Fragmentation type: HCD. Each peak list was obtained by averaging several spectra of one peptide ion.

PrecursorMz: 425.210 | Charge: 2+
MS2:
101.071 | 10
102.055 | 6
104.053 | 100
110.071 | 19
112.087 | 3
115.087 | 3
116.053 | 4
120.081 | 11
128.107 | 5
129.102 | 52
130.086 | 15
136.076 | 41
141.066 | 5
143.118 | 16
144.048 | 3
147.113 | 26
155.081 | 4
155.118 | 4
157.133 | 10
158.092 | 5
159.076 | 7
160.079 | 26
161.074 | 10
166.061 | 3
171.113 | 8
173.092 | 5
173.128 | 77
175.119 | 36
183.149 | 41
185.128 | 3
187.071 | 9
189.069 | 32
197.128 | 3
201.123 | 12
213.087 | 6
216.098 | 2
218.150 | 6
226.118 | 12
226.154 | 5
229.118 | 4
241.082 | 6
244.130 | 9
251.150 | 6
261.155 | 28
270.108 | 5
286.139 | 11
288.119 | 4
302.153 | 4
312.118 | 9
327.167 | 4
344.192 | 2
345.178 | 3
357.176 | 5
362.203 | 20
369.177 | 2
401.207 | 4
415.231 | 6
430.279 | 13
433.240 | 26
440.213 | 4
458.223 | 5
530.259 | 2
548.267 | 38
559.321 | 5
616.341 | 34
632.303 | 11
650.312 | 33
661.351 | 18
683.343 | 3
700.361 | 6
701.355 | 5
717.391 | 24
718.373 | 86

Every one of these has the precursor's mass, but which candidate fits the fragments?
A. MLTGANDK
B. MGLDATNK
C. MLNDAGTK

(B)

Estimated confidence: 0.99
Annotation: 147.113 y1, 261.155 y2, 362.203 y3, 433.240 y4, 548.267 y5, 661.351 y6, 718.373 y7, 189.069 b2, 302.153 b3, 129.102 y1-H2O, 130.086 y1-NH3, 244.130 y2-NH3, 344.192 y3-H2O, 345.178 y3-NH3, 415.231 y4-H2O, 530.259 y5-H2O, 700.361 y7-H2O, 161.074 a2, 143.118 int(GL-CO), 155.081 int(AT-H2O), 159.076 int(DA-CO), 171.113 int(GL), 173.092 int(AT), 187.071 int(DA), 201.123 int(LD-CO), 216.098 int(TN), 229.118 int(LD), 270.108 int(DAT-H2O), 286.139 int(GLD), 288.119 int(DAT), 357.176 int(GLDA), 401.207 int(LDAT), 104.053 Imm-M, 701.355 y7-H2O iso1